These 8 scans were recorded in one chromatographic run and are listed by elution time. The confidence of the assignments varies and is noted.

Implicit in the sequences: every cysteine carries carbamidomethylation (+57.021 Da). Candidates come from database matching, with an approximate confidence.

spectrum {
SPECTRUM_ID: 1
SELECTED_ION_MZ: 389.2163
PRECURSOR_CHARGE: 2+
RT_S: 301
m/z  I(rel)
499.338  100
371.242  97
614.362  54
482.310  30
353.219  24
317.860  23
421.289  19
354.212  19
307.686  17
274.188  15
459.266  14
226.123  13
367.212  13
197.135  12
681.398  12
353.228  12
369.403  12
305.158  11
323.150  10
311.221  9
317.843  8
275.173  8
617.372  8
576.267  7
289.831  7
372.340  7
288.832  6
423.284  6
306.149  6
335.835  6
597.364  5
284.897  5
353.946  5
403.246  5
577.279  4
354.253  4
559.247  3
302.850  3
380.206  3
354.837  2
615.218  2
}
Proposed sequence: not identified

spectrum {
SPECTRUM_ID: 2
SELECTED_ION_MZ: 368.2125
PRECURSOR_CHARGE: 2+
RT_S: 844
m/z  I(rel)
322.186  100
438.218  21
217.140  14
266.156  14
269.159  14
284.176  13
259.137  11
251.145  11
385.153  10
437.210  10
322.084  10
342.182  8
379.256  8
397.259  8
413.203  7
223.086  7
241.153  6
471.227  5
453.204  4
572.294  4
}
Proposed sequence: no reliable match

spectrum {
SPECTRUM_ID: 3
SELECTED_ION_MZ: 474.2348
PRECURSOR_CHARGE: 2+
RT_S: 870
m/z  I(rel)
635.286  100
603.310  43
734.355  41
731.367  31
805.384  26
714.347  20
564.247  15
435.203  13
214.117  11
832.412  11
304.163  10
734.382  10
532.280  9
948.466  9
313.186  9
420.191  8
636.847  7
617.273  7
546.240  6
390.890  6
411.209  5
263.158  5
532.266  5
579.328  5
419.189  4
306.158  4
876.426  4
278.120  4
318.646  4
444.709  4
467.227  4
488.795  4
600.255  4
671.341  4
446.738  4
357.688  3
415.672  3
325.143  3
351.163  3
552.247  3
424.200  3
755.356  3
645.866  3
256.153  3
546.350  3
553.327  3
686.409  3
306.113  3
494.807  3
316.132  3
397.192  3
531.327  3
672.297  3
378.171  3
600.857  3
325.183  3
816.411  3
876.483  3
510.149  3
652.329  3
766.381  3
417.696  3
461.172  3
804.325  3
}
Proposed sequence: AAAVAM[Oxidation]QNR
Conf.: 25%
Other possibilities: AAAAVM[Oxidation]QNR - 5%
Fragment annotation (best match): 564.247 (y4), 635.286 (y5 +A), 734.355 (y6 +V), 805.384 (y7 +A), 876.426 (y8 +A), 214.117 (b3 +AAA), 313.186 (b4 +V), 546.240 (y4-H2O), 755.356 (b8-H2O)

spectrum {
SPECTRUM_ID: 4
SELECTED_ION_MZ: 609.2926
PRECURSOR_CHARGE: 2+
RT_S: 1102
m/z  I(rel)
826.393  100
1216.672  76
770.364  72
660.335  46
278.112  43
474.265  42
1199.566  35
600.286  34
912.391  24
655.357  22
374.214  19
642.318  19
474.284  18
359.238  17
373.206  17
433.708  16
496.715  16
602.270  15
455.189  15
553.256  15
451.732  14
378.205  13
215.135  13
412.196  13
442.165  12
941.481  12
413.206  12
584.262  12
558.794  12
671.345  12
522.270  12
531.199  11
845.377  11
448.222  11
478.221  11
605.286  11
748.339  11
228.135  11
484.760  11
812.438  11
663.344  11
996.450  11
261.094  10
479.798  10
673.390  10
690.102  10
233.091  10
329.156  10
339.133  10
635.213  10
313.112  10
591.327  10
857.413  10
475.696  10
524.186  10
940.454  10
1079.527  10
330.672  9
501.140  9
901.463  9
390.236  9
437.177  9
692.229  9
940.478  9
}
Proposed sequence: no confident match

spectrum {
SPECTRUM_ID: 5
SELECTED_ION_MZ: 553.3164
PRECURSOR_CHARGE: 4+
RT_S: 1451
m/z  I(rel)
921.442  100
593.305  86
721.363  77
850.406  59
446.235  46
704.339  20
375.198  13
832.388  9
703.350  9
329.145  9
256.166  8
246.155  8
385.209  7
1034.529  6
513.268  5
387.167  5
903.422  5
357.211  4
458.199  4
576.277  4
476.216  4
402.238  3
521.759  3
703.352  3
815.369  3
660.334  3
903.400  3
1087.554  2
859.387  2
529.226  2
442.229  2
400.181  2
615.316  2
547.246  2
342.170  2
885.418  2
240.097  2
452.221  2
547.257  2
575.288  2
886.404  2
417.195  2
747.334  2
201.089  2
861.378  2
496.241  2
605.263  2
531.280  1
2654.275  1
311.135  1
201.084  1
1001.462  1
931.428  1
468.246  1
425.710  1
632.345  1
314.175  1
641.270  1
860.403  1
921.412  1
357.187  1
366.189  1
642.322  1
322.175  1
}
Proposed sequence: unassigned
Several fragments fit a peptide of similar m/z: ALAEQFAEAR/2 at m/z 553.29, with 246.155 (y2), 256.166 (b3), 375.198 (y3), 385.209 (b4), 446.235 (y4), 513.268 (b5), 593.305 (y5), 660.334 (b6), 721.363 (y6), 850.406 (y7), 921.442 (y8), 1034.529 (y9)

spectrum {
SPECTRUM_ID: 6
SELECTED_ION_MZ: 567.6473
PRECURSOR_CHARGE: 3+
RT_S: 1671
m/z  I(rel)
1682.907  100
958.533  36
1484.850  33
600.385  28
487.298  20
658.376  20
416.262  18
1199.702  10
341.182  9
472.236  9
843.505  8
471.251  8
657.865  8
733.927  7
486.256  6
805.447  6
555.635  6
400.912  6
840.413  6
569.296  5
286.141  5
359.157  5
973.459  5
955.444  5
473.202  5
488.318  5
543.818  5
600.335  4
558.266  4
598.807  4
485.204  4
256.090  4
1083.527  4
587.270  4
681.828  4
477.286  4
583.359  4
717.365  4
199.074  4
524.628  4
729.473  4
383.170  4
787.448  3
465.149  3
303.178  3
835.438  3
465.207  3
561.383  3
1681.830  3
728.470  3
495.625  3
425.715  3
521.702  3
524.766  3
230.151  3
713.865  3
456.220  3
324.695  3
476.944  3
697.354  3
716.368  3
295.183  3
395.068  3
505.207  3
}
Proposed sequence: unknown

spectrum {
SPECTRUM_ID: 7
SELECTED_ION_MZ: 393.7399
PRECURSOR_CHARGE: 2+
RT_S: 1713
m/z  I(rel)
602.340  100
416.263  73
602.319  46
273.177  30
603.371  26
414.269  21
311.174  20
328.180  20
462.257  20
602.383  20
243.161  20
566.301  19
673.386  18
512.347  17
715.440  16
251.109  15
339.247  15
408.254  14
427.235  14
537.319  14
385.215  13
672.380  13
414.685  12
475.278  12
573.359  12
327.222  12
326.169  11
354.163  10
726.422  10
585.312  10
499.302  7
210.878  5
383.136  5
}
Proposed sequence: unassigned

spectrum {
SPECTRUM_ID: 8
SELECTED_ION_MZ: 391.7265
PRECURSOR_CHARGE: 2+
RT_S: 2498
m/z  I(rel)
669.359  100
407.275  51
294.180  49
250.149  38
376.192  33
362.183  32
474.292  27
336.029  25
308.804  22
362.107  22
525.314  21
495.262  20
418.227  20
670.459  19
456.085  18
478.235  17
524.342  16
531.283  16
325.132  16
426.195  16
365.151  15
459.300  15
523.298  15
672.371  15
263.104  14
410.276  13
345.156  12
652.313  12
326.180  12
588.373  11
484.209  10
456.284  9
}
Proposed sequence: none found

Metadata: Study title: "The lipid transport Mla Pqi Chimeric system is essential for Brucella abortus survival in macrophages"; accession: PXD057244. Biological source: Brucella abortus. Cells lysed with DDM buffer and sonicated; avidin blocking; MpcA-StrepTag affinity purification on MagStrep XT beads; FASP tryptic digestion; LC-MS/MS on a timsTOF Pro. The sample: material: cell lysate; extract: Strep-tag affinity pull-down of MpcA (MagStrep XT beads). Digestion of the proteins employed trypsin. The experiment used timsTOF Pro as its mass spectrometer.